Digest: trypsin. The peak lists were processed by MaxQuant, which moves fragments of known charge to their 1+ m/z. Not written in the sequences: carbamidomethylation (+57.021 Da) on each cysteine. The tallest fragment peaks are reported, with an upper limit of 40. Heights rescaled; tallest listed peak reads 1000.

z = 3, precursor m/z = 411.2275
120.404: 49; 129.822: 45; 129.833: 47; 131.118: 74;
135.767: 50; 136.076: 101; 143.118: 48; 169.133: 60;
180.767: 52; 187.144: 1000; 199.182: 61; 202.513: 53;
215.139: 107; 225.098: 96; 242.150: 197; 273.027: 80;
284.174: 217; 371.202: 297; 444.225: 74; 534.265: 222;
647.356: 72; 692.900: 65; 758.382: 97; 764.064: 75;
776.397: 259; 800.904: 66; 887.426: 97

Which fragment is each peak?
136.076 → Imm-Y
187.144 → a(2)
215.139 → b(2)
225.098 → int SH
242.150 → int LQ
284.174 → y(2)
371.202 → y(3)
444.225 → y(7)-NH3 2+
534.265 → y(4)
647.356 → y(5)
758.382 → y(6)-H2O
776.397 → y(6)
887.426 → y(7)-NH3

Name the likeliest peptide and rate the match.
#1 TLLQEIYSHK (very strong, 99%)